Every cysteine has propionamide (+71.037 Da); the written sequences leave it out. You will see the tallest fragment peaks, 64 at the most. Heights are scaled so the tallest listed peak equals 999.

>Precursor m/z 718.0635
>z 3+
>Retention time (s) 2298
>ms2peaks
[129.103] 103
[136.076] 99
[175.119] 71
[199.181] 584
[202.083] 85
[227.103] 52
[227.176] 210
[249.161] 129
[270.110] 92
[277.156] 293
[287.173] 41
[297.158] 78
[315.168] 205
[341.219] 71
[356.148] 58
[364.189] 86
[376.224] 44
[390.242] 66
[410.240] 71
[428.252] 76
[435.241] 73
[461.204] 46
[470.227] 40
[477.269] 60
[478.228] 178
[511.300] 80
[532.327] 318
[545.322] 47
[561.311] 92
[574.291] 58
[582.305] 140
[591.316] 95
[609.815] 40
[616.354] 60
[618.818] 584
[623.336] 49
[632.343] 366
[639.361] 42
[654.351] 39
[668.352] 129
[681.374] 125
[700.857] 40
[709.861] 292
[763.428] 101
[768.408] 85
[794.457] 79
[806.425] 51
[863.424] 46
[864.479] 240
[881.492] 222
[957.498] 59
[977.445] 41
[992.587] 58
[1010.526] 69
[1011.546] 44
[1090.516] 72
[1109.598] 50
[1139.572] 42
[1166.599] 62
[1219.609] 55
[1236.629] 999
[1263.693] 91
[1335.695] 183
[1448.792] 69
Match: LINSLYIVPEELEQHNLK
Estimated confidence: 99%
Chemical formula: C98H158N24O30
Monoisotopic mass: 2151.1576 Da
Mass error: +5.2 ppm
Intensity explained: 61%
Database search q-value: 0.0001
Protein: 2-oxoglutarate ferredoxin oxidoreductase subunit alpha (SAMN02745219_02230, A0A1M6I7F4)
Location: 206-223
Observed mass: 2151.169 Da
Annotation: {"511.300": "y_4", "639.361": "y_5", "768.408": "y_6", "881.492": "y_7", "1010.526": "y_8", "1139.572": "y_9", "1236.629": "y_10", "618.818": "y_10 2+", "1335.695": "y_11", "668.352": "y_11 2+", "1448.792": "y_12", "806.425": "y_13 2+", "227.176": "b_2", "341.219": "b_3", "428.252": "b_4", "129.103": "y_1-H2O", "1219.609": "y_10-NH3", "609.815": "y_10-H2O 2+", "1011.546": "y_17-NH3 2+", "410.240": "b_4-H2O", "199.181": "a_2", "202.083": "internal-NS", "227.103": "internal-PE", "249.161": "internal-LY-CO", "277.156": "internal-LY", "297.158": "internal-INS-H2O", "315.168": "internal-INS", "356.148": "internal-PEE", "364.189": "internal-SLY", "376.224": "internal-YIV", "390.242": "internal-LYI", "136.076": "imm Y"}

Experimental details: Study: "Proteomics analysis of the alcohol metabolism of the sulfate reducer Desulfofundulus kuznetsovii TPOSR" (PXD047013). The sample was prepared from Desulfofundulus sp. TPOSR. Recorded for this sample: strain: TPOSR (DSM 110707); genome: GCF_011393055.1; material: cells; treatment: lactate (20 mM) as electron donor; time: mid-exponential phase. Protease used: trypsin. Fragmentation was carried out by HCD, with Orbitrap Exploris 480 as the instrument.